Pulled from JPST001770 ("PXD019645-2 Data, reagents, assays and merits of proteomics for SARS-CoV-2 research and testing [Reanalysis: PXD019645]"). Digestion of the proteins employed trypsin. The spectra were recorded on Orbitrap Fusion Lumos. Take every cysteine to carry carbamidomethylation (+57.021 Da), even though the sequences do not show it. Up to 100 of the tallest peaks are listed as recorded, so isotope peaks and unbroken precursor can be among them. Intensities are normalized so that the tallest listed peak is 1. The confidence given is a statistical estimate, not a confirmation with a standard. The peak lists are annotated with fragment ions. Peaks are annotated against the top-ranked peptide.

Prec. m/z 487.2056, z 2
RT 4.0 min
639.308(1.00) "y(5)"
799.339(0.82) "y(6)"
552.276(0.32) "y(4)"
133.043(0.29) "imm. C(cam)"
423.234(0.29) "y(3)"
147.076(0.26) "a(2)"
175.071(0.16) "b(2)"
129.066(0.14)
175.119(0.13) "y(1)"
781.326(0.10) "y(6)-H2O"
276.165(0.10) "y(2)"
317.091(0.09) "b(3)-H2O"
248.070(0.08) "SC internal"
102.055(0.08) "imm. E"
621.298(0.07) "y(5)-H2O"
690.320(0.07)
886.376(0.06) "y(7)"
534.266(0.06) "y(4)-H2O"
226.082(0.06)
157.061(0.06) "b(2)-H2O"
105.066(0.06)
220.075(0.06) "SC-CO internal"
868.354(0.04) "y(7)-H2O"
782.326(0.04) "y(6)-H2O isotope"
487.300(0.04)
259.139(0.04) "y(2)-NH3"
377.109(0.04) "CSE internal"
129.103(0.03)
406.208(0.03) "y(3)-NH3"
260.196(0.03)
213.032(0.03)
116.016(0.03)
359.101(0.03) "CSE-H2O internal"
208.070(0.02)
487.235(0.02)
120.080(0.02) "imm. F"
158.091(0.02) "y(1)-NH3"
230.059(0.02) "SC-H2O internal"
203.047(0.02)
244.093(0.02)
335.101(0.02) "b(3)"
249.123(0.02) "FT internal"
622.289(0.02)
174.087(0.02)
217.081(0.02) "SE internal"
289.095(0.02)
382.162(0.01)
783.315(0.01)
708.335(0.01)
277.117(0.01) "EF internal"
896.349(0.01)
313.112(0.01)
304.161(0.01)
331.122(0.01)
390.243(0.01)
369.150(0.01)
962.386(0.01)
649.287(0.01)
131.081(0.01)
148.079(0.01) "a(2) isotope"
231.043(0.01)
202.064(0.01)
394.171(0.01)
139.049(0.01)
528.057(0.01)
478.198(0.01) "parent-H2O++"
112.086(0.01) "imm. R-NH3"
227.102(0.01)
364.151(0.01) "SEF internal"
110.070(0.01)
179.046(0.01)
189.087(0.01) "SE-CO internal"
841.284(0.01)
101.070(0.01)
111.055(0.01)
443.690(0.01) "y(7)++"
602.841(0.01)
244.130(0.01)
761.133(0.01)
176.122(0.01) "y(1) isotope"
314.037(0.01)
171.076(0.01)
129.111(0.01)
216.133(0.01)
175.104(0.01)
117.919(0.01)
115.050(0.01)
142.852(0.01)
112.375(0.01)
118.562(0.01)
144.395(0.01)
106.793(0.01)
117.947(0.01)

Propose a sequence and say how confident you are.
SSCSEFTR [very high, 99%]

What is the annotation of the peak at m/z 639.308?
The identity of the m/z 639.308 peak is y(5): the last 5 residues (SEFTR), charge 1+.